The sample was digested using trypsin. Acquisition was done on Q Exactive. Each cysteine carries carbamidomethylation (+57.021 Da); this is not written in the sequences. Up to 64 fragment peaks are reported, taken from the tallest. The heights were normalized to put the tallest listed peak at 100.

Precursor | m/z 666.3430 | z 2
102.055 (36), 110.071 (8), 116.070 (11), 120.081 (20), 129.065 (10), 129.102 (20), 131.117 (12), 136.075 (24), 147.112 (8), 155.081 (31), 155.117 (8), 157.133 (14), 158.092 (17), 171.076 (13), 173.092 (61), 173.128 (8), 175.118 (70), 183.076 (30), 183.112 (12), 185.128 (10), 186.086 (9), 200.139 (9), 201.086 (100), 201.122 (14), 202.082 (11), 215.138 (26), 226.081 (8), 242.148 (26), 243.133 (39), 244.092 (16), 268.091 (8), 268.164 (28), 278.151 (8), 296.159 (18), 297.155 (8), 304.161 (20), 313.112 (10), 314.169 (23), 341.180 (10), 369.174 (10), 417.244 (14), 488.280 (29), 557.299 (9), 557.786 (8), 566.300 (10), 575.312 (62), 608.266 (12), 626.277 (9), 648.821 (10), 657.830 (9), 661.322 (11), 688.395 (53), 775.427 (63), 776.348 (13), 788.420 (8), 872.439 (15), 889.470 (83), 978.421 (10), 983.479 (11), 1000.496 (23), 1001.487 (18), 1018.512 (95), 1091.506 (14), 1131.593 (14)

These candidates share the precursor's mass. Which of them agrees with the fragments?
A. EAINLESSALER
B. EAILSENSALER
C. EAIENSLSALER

It is C, EAIENSLSALER. Matched b and y ions stand at 10 for A, 10 for B and 13 for C.

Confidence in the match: confident, 99%
Identified fragments:
102.06  a1
157.13  int AI-CO
158.09  y1-NH3
173.09  a2
173.13  int SL-CO
175.12  y1
183.08  b2-H2O
183.11  int SL-H2O
185.13  int AI
201.09  b2
201.12  int SL
202.08  int NS
215.14  int IE-CO
226.08  int EN-H2O
243.13  int IE
244.09  int EN
296.16  b3-H2O
304.16  y2
314.17  b3
417.24  y3
488.28  y4
557.30  y5-H2O
557.79  y10-NH3(2+)
566.30  y10(2+)
575.31  y5
626.28  b6-H2O
657.83  p-NH3(2+)
688.40  y6
775.43  y7
872.44  y8-NH3
889.47  y8
1000.50  y9-H2O
1001.49  y9-NH3
1018.51  y9
1131.59  y10